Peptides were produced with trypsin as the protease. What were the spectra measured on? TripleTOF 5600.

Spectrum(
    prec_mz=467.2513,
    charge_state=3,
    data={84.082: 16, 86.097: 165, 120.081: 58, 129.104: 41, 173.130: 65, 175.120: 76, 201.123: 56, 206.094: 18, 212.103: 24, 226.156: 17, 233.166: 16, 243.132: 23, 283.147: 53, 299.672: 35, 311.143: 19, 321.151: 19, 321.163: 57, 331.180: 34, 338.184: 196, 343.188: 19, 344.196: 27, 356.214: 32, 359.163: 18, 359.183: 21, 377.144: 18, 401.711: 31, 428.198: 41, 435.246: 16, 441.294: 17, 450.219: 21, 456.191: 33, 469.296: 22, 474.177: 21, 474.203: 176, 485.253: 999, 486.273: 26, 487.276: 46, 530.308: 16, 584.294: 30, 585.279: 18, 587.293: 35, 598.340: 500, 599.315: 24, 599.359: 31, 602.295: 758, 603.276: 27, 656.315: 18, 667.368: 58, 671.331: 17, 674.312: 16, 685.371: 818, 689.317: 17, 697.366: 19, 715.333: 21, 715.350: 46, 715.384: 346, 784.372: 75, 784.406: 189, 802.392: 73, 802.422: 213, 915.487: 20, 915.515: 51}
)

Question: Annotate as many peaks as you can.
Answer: 485.253 = y3, 685.371 = y5, 602.295 = b6, 598.340 = y4, 715.384 = b7, 802.422 = b8, 338.184 = y2, 784.406 = b8-H2O, 474.203 = int. PGGFD, 86.097 = L/I immonium, 175.120 = y1, 173.130 = int. IS-CO, 667.368 = y5-H2O, 120.081 = F immonium, 201.123 = int. IS, 283.147 = int. FY-CO, 487.276 = b5, 299.672 = y4^2, 401.711 = b8^2, 584.294 = b6-H2O, 212.103 = int. PGG, 243.132 = y3^2, 915.487 = b9, 321.151 = y2-NH3, 343.188 = y5^2, 697.366 = b7-H2O, 311.143 = int. FY, 585.279 = b6-NH3, 226.156 = b2, 84.082 = K-NH3 immonium

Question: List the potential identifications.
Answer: KPGGFDISLFYR (prob. 0.99)

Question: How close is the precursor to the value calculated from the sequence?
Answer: Error +1.8 ppm vs. calculated m/z 467.2505.

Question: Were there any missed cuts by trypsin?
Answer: Missed sites: 0.

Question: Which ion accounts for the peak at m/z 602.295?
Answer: m/z 602.295 is assigned as b6, that is, the first 6 residues (KPGGFD), charge 1+.